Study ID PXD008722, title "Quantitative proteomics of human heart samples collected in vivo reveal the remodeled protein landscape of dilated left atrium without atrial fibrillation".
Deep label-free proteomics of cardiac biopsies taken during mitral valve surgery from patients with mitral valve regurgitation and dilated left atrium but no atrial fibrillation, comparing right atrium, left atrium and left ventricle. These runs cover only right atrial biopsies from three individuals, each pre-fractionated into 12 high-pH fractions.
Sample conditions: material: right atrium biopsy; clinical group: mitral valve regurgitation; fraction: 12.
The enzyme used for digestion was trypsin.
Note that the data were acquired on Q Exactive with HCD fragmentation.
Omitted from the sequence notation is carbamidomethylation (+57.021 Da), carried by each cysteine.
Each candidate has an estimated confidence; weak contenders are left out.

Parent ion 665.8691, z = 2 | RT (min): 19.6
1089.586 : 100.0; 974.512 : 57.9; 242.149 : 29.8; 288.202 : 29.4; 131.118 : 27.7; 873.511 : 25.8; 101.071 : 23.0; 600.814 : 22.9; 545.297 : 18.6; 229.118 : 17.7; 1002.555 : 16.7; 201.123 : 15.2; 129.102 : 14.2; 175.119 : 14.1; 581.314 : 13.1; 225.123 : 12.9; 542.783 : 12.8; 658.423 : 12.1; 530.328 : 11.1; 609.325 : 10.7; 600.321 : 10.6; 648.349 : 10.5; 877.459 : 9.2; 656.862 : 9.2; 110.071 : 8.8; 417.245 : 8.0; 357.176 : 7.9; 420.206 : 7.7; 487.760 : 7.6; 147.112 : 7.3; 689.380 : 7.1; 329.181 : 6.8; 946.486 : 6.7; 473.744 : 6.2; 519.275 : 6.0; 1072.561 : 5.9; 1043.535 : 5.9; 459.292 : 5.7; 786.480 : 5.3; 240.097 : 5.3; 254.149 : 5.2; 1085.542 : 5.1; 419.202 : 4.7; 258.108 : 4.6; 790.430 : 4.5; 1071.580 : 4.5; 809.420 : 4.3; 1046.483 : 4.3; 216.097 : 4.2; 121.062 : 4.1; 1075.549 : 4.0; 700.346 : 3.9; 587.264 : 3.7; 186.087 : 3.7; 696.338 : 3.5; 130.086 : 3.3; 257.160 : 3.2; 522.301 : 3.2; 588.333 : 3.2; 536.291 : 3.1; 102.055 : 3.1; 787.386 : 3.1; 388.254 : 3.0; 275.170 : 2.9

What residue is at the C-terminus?
Arginine, written R.

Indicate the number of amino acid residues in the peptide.
Length: 11 residues.

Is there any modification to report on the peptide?
No modifications to list.

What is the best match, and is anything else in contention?
#1 LQSESQKLEIR (prob. 99%)

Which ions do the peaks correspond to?
ion	m/z
immonium Q	101.071
immonium E	102.055
y1	175.119
internal QS	216.097
b2-17	225.123
b2	242.149
internal QK	257.160
y2	288.202
b3	329.181
y3	417.245
y4	530.328
y9-18^2	536.291
y9^2	545.297
y10-18^2	600.321
y10-17^2	600.814
y10^2	609.325
parent-18^2	656.862
y5	658.423
y6	786.480
y7	873.511
y8	1002.555
b9	1043.535
y9-18	1071.580
y9-17	1072.561
y9	1089.586

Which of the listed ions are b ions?
b2, b3 and b9.

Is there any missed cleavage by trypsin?
Yes: after K7 (1 in all).